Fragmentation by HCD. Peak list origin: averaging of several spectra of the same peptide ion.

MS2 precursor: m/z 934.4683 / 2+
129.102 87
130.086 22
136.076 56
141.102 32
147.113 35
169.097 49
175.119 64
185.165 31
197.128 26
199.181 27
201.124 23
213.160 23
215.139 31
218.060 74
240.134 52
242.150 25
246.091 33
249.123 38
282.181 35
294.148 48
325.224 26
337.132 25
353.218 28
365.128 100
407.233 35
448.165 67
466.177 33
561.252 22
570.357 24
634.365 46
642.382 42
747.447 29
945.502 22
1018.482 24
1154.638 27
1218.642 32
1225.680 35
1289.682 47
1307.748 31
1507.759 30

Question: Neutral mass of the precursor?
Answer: Computed: 1866.922 Da. Method: (m/z − 1.00728) × 2.

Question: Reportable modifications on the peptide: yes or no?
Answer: Yes. On the peptide: carbamidomethylation on C1 and oxidation on M15.

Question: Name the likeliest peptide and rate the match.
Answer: C(cam)GFTLANEEVINLLM(ox)K
Confidence: high
Other possibilities: -

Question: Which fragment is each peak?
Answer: 147.113 -> y1 | 294.148 -> y2 | 407.233 -> y3 | 634.365 -> y5 | 747.447 -> y6 | 1218.642 -> y10 | 1289.682 -> y11 | 218.060 -> b2 | 365.128 -> b3 | 466.177 -> b4 | 129.102 -> y1-H2O | 130.086 -> y1-NH3 | 570.357 -> y5-CH4SO | 1154.638 -> y10-CH4SO | 1225.680 -> y11-CH4SO | 448.165 -> b4-H2O | 561.252 -> b5-H2O | 337.132 -> a3 | 185.165 -> VI-CO internal | 197.128 -> TL-H2O internal | 213.160 -> VI internal | 215.139 -> TL internal | 249.123 -> FT internal

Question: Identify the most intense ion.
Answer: The ion observed at m/z 365.128 is b3. It represents the first 3 residues (CGF), charge 1+.